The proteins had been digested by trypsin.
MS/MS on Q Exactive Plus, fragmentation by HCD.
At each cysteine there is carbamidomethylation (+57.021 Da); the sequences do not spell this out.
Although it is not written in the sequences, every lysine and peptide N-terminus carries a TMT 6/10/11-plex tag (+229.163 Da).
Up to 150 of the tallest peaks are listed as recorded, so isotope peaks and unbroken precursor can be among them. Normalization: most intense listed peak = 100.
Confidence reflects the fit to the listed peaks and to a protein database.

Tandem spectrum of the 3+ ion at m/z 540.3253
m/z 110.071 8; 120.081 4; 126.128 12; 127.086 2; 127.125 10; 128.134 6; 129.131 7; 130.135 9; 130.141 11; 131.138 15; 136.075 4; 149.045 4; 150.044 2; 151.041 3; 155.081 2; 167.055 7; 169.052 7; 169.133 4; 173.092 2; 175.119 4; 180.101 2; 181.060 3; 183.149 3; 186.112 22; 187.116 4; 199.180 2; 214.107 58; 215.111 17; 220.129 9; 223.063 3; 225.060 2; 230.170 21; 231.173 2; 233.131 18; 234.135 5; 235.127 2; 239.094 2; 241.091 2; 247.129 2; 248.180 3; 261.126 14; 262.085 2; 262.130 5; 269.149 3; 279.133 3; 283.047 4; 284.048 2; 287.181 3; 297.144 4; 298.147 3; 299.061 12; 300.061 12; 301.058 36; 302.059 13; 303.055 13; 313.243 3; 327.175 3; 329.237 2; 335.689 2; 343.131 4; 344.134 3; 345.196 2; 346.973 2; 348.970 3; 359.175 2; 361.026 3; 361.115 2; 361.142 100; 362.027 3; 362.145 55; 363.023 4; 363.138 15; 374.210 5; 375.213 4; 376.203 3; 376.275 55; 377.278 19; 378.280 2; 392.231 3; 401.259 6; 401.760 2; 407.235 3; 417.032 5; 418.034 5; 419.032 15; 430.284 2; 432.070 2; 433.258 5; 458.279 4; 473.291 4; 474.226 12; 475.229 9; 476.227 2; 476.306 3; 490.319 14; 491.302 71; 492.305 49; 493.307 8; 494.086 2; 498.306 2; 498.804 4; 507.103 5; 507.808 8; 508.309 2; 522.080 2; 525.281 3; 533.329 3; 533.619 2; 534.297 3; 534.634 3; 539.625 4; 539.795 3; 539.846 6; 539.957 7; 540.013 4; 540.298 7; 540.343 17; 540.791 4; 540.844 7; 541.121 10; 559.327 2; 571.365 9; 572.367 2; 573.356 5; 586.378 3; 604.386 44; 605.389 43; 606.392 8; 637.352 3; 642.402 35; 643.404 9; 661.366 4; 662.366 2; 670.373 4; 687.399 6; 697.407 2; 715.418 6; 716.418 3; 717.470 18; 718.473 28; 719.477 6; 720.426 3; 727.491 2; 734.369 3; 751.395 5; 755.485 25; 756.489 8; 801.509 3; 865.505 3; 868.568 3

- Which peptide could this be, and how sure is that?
  1) DILALLNM(ox)NK, 99%

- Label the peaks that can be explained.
  y1 (376.28), b4 (642.40), b5 (755.49), whole tag (230.17), y1 13C (377.28), reporter (131.14), y2 (490.32), reporter (126.13), reporter (130.14), reporter (127.13), b3 (571.37), reporter (130.14), b4 13C (643.40), b5 13C (756.49), reporter (129.13), y4-CH4SO (687.40), reporter (128.13), y4 (751.40), y3-CH4SO (573.36), b2 (458.28), y2-NH3 (473.29), y3 (637.35), y4-NH3 (734.37), y4++ (376.20), b6 (868.57), b3 13C (572.37), b1 (345.20), y1 13C2 (378.28), whole tag 13C (231.17), a5 (727.49), a2 (430.28)

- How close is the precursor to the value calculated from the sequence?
  Calculated m/z 540.3249 implies an error of +0.7 ppm.

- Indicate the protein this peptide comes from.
  DNA topoisomerase 1 (topA, A0ABX6NIU0), residues 441 to 450.